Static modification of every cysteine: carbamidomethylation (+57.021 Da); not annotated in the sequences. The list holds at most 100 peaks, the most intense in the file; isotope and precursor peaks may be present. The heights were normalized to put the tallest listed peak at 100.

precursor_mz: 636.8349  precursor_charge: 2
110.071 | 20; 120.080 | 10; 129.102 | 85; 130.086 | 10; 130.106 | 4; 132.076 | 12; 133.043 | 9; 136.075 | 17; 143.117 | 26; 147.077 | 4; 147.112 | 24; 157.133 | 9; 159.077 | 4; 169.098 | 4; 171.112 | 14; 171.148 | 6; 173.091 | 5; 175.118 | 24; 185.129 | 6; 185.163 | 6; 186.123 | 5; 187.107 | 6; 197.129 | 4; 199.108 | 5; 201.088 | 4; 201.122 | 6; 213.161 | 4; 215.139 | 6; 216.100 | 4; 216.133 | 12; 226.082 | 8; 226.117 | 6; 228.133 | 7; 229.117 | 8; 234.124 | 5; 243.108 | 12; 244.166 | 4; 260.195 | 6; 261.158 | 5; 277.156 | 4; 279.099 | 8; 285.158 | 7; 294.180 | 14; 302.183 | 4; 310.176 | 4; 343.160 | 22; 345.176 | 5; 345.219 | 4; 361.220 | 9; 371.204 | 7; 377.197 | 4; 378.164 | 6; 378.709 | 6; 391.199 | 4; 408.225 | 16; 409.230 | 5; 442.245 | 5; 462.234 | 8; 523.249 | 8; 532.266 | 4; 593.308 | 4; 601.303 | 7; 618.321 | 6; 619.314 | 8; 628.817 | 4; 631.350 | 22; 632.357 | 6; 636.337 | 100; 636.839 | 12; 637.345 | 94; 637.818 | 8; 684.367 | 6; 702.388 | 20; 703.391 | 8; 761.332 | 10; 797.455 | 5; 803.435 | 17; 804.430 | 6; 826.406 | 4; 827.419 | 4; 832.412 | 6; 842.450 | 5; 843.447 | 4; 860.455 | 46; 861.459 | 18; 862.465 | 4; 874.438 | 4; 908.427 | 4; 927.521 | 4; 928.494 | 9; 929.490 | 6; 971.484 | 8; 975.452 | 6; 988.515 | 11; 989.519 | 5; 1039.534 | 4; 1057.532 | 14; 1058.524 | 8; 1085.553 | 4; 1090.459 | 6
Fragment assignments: y1 (175.12); y3 (361.22); y6 (631.35); y7 (702.39); y8 (803.44); y9 (860.46); y10 (988.52); b2 (171.11); b3 (285.16); y9-H2O (842.45); y10-NH3 (971.48); a2 (143.12); precursor++ (636.84); AGN internal (243.11); y6 isotope (632.36); y7 isotope (703.39); y9-H2O isotope (843.45); y9 isotope (861.46); y9 2nd isotope (862.47); y10 isotope (989.52)
Possible identities:
* GLNQGTAGNVSVR (99%)
Mods: none; Mass error: -2.3 ppm; Bond coverage: 8 of 12; Specificity: one end was not made by the enzyme

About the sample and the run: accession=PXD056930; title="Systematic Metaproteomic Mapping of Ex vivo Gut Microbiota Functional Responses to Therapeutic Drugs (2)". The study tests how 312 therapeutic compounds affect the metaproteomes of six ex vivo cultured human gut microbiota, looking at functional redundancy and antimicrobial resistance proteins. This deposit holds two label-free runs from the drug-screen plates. Conditions of this sample: organism: human gut metagenome; material: feces (ex vivo cultured gut microbiota). Peptides were produced with trypsin as the protease. The spectra come from Orbitrap Exploris 480, and fragmentation was by HCD.